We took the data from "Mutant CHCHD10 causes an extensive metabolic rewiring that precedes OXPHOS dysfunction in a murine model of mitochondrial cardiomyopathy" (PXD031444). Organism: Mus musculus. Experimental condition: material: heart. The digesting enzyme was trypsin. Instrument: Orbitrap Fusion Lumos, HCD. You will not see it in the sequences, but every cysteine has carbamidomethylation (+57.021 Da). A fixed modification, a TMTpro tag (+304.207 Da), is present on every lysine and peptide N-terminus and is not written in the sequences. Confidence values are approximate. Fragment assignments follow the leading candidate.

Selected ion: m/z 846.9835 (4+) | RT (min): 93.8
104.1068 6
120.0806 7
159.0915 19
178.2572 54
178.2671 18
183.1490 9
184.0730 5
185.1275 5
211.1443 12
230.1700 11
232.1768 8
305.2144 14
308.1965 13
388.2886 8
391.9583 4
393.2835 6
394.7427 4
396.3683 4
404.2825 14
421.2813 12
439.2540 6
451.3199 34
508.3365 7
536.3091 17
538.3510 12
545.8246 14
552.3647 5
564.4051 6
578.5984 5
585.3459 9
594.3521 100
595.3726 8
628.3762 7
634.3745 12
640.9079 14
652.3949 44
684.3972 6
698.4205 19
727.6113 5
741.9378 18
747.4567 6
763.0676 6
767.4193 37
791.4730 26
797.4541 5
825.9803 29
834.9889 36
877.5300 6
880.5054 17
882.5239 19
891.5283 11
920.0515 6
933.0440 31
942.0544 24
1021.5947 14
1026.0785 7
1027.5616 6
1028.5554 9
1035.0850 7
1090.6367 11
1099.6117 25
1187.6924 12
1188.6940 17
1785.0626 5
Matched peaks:
| m/z | ion |
|---|---|
| 159.0915 | immonium W |
| 183.1490 | int. PL-CO |
| 211.1443 | int. PL |
| 305.2144 | tag ion |
| 308.1965 | int. PPL |
| 404.2825 | b1 |
| 421.2813 | int. PPLL |
| 439.2540 | int. PLLD |
| 451.3199 | y1 |
| 536.3091 | int. PPLLD |
| 538.3510 | y2 |
| 545.8246 | y8++ |
| 585.3459 | y9-H2O++ |
| 594.3521 | y9++ |
| 595.3726 | y3 |
| 634.3745 | b3 |
| 640.9079 | b6++ |
| 652.3949 | y4 |
| 698.4205 | b7++ |
| 741.9378 | b8++ |
| 747.4567 | b4 |
| 767.4193 | y5 |
| 791.4730 | b9++ |
| 825.9803 | b10-H2O++ |
| 834.9889 | b10++ |
| 880.5054 | y6 |
| 882.5239 | b11-H2O++ |
| 891.5283 | b11++ |
| 933.0440 | b12-H2O++ |
| 942.0544 | b12++ |
| 1026.0785 | b13-H2O++ |
| 1035.0850 | b13++ |
| 1090.6367 | y8 |
| 1099.6117 | b14++ |
| 1187.6924 | y9 |
| 1188.6940 | y9 13C |
Sequences that fit:
  VTEITKDSVSITWEPPLLDGGSK (0.99)
Modifications: only the fixed ones
Chemical formula: C134[13C]21H253N29[15N]6O47
Theoretical neutral mass: 3383.9010 Da
Error: +1.2 ppm
Explained intensity: 75%
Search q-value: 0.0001